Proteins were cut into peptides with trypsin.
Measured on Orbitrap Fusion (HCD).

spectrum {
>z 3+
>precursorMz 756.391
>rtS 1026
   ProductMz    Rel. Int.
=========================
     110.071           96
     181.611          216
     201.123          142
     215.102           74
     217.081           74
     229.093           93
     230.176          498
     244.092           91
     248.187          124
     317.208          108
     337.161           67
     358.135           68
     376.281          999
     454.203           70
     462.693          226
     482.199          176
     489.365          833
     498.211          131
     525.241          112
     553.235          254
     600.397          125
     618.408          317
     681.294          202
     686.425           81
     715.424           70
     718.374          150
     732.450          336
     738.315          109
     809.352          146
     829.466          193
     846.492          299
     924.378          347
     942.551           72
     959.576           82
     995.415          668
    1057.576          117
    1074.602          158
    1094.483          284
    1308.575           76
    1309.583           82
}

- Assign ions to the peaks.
  618.408 -> y(3), 732.450 -> y(4), 846.492 -> y(5), 959.576 -> y(6), 1074.602 -> y(7), 217.081 -> b(2), 482.199 -> b(4), 553.235 -> b(5), 681.294 -> b(6), 738.315 -> b(7), 809.352 -> b(8), 924.378 -> b(9), 462.693 -> b(9)²⁺, 995.415 -> b(10), 498.211 -> b(10)²⁺, 1094.483 -> b(11), 1308.575 -> b(13), 715.424 -> y(4)-NH3, 829.466 -> y(5)-NH3, 942.551 -> y(6)-NH3, 1057.576 -> y(7)-NH3, 454.203 -> a(4), 525.241 -> a(5), 215.102 -> int(VD), 229.093 -> int(NN), 244.092 -> int(NE), 337.161 -> int(QHA), 358.135 -> int(NNE), 110.071 -> immonium H, 1309.583 -> b(13)+i

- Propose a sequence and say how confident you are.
  SEQHAQGADAVVDLNNELK(+229.16) - confident

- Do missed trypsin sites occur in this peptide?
  No.

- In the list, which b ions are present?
  b2, b4, b5, b6, b7, b8, b9, b10, b11 and b13.

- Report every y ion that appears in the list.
  y3, y4, y5, y6 and y7.